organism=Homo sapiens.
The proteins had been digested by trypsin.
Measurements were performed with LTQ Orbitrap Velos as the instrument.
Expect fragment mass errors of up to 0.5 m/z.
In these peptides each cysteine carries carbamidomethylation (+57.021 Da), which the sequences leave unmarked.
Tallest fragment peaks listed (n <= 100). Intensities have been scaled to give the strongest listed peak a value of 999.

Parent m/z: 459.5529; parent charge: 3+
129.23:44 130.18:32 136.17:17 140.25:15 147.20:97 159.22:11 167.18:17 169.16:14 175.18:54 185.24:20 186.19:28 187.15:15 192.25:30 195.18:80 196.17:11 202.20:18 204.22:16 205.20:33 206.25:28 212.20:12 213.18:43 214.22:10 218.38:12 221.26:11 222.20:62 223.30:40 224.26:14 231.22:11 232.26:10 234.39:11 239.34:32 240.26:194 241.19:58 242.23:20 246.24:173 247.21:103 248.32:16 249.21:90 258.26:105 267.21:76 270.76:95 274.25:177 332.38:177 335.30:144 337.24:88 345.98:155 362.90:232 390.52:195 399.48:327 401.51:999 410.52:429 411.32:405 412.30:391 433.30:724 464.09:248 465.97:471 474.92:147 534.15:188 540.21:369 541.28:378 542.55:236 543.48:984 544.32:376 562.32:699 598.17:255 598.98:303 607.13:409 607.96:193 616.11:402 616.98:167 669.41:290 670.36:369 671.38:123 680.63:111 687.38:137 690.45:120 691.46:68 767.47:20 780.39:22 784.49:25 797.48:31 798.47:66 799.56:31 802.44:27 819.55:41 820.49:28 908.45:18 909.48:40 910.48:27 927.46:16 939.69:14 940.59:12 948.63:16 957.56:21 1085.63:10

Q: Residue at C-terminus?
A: Lysine, i.e. K.

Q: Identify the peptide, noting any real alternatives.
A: QYHEEKETGQK (almost certain)

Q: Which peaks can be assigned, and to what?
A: {"y1": 147.20, "y2-17": 258.26, "b2-18 or y7^3": 274.25, "y3": 332.38, "b5-18^2": 335.30, "y6^2": 345.98, "y7^2": 410.52, "y4": 433.30, "y8^2": 474.92, "b4-18": 540.21, "y9^2": 543.48, "y5": 562.32, "b10^2": 616.11, "b5": 687.38, "y6": 690.45, "y6+i": 691.46, "y7-17": 802.44, "y7": 819.55, "y7+i": 820.49}

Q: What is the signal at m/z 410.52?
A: Ion y7^2 is the peak at m/z 410.52: the last 7 residues (EKETGQK), charge 2+.

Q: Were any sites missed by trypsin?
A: Missed cleavages: 1; C-terminal to K6.

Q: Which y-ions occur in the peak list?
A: y1, y3, y4, y5, y6, y7, y8 and y9.

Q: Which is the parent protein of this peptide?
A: Endoplasmic reticulum lectin 1 (ERLEC1, Q96DZ1), residues 133 to 143.